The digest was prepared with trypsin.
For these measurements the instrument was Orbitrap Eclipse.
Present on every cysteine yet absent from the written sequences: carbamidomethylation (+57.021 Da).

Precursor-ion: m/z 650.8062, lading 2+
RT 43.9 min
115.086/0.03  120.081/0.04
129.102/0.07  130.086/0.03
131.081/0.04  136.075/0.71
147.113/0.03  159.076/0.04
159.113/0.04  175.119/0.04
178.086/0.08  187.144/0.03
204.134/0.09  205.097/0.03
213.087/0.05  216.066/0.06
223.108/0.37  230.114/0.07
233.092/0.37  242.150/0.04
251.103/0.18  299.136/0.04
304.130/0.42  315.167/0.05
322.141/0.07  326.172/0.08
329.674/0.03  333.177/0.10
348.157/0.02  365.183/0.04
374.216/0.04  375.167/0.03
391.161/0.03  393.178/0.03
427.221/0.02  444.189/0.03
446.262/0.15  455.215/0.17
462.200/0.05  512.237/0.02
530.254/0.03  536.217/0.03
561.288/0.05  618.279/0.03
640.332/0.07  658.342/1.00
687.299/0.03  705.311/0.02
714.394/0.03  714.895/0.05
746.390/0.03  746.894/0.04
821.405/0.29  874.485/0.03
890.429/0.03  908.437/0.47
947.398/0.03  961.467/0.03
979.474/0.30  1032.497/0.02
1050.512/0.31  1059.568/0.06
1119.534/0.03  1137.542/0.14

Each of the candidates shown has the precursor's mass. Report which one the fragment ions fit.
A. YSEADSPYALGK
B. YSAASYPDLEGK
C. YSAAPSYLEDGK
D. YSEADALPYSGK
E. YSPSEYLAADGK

YSAASYPDLEGK, option B.

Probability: 99%
Fragment matches:
129.10  y1-H2O
130.09  y1-NH3
131.08  int SA-CO
136.08  imm(Y)
147.11  y1
159.08  int SA
204.13  y2
213.09  int PD
223.11  a2
230.11  int SAA
233.09  b2-H2O
251.10  b2
304.13  b3-H2O
315.17  y3-H2O
322.14  b3
326.17  int PDL
329.67  y6²⁺
333.18  y3
348.16  int SYP
365.18  a4
375.17  b4-H2O
393.18  b4
446.26  y4
455.22  int PDLE
462.20  b5-H2O
512.24  int PDLEG
561.29  y5
640.33  y6-H2O
658.34  y6
821.41  y7
890.43  y8-H2O
908.44  y8
961.47  y9-H2O
979.47  y9
1032.50  y10-H2O
1050.51  y10
1119.53  y11-H2O
1137.54  y11